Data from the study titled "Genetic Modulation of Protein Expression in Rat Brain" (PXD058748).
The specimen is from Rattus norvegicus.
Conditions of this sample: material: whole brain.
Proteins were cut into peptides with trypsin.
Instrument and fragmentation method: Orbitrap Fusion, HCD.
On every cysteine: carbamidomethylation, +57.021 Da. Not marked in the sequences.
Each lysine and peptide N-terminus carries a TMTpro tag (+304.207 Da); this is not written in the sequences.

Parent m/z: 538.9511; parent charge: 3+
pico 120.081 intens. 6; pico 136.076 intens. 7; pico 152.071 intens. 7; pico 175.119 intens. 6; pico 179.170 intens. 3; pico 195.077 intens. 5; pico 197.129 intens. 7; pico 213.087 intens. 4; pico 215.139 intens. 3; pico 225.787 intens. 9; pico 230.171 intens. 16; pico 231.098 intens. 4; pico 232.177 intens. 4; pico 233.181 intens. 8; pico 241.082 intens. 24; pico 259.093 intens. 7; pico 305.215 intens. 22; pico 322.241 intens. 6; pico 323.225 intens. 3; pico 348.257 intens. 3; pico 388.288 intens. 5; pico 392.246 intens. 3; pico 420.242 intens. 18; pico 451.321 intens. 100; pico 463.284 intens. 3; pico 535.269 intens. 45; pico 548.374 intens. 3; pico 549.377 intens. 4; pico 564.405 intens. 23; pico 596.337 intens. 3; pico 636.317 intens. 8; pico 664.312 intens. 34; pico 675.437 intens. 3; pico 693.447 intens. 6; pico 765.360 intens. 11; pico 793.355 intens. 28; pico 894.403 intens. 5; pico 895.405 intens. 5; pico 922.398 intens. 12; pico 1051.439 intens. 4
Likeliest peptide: DDEEEELK [0.99]
Elemental formula: C56[13C]14H113N11[15N]4O27; Precursor mass error: +2.1 ppm; From protein: Beta-catenin-like protein 1 (Ctnnbl1, Q4V8K2); Location: 20-27; Protein's organism: Rattus norvegicus; Order not fixed by the main ion series: none
Fragment assignments: 451.321 (y1), 535.269 (b2), 664.312 (b3), 793.355 (b4), 241.082 (internal EE-H2O), 564.405 (y2), 305.215 (whole tag), 420.242 (b1), 922.398 (b5), 765.360 (a4), 636.317 (a3), 259.093 (internal EE), 693.447 (y3), 895.405 (a5 M+1), 894.403 (a5), 231.098 (internal EE-CO), 1051.439 (b6), 392.246 (a1), 675.437 (y3-H2O)